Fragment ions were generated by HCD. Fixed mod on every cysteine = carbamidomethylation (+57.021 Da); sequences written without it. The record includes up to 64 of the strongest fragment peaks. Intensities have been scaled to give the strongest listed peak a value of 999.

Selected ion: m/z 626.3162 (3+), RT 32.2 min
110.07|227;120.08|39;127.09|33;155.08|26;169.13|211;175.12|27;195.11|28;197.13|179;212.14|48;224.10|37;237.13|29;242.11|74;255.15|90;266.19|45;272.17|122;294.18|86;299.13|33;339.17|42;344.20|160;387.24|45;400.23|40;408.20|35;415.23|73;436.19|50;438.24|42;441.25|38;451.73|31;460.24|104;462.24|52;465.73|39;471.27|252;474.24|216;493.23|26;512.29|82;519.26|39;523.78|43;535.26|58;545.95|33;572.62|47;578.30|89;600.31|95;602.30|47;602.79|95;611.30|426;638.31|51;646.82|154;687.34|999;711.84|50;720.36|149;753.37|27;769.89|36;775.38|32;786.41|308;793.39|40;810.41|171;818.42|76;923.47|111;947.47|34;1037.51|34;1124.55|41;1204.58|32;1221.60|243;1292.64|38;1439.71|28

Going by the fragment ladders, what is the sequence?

Given a precursor m/z of 626.3162 and a charge of 3+, the neutral mass equals 1875.927 Da.

The y ions, taken from the C-terminus, build up from water plus a proton (19.018):
y1 175.12: +156.10 = R
y2 272.17: +97.05 = P
y3 400.23: +128.06 = Q
y4 471.27: +71.04 = A
y5 600.31: +129.04 = E
y6 687.34: +87.03 = S
y7 786.41: +99.07 = V
y8 923.47: +137.06 = H
y9 1037.51: +114.04 = N
y10 1124.55: +87.04 = S
y11 1221.60: +97.05 = P
y12 1292.64: +71.04 = A
y13 1439.71: +147.07 = F
Beyond the last y ion, up to the whole peptide (MH+): 437.22 = a stretch that the mass alone does not identify

Reading the b ions from the N-terminus, with a proton (1.007) as the start:
b 242.11: +241.10 = a stretch that the mass alone does not identify
b 339.17: +97.06 = P
b 438.24: +99.07 = V

From these steps alone: [241.10 Da]PVFAPSNHVSEAQPR.

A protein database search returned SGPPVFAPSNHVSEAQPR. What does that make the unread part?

SGP weighs 241.106, for the gap of 241.10.
Whole peptide: calculated 1875.923 Da, measured 1875.927.

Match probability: 0.99
Fragment ions: 687.34 (y6), 611.30 (y11++), 786.41 (y7), 471.27 (y4), 1221.60 (y11), 110.07 (Imm-H), 169.13 (internal PV-CO), 197.13 (internal PV), 344.20 (internal PVF), 646.82 (y12++), 720.36 (y13++), 272.17 (y2), 923.47 (y8), 600.31 (y5), 602.79 (y11-NH3++), 255.15 (y2-NH3), 578.30 (y16+++), 294.18 (internal PPV), 512.29 (internal PPVFA), 818.42 (y15++), 242.11 (b3), 415.23 (internal PVFA), 535.26 (internal PSNHV), 462.24 (y8++), 638.31 (y12-NH3++), 436.19 (internal PSNH), 711.84 (y13-NH3++), 602.30 (y11-H2O++), 438.24 (b5), 339.17 (b4), 1124.55 (y10), 400.23 (y3), 120.08 (Imm-F), 519.26 (y9++), 441.25 (internal PPVF), 1292.64 (y12), 224.10 (b3-H2O), 769.89 (y14++), 1037.51 (y9), 127.09 (internal GP-CO), 299.13 (internal PSN), 545.95 (y15+++), 1204.58 (y11-NH3), 237.13 (internal HV), 195.11 (internal PP), 1439.71 (y13), 175.12 (y1), 155.08 (internal GP)